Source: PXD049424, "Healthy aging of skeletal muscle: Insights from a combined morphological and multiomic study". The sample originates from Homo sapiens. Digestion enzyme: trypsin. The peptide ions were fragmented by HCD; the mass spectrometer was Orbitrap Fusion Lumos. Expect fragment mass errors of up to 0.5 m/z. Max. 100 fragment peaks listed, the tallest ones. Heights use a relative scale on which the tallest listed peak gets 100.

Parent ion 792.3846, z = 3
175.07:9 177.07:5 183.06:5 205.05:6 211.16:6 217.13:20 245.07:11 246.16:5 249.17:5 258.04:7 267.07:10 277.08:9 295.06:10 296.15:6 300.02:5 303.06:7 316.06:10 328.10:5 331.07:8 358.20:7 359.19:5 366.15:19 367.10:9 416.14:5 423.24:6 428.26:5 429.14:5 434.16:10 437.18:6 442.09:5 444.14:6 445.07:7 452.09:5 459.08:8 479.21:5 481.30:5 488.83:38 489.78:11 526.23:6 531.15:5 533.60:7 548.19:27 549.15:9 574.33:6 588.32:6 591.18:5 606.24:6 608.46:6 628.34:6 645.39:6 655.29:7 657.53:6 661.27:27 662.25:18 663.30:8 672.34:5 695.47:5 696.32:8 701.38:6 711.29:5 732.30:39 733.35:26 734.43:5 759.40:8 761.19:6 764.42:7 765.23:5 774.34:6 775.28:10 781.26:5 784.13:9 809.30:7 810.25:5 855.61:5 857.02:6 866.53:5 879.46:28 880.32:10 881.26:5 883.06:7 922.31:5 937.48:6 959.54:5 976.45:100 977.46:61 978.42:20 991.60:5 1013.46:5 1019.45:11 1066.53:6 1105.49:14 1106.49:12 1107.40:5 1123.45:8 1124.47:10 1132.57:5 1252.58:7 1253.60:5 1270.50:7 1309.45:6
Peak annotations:
175.07 → y(1) +R
303.06 → y(2) +Q
434.16 → y(3) +M
548.19 → y(4) +N
661.27 → y(5) +I
732.30 → y(6) +A
879.46 → y(7) +F
976.45 → y(8) +P
488.83 → y(8)++
1105.49 → y(9) +E
655.29 → y(11)++ +GF
784.13 → y(13)++ +QE
295.06 → b(2) +FF
366.15 → b(3) +A
479.21 → b(4) +I
696.32 → b(6) +C(cam)G
809.30 → b(7) +L
937.48 → b(8) +Q
1066.53 → b(9) +E
1123.45 → b(10) +G
1270.50 → b(11) +F
416.14 → y(3)-H2O
531.15 → y(4)-NH3
277.08 → b(2)-H2O
267.07 → a(2)
775.28 → y(13)-NH3++ or y(13)-H2O++
549.15 → y(4) M+1
880.32 → y(7) M+1
977.46 → y(8) M+1
Candidates, best first:
1) FFAIC(cam)GLQEGFEPFAINMQR	very high
PTMs: carbamidomethylation on C5 | Intensity explained: 50% | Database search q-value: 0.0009 | From protein: Ryanodine receptor 1 (RYR1, P21817) | Protein positions: 1212-1231 | Species: Homo sapiens | Neutral mass: 2374.132 Da | Order not fixed by the main ion series: C5-G6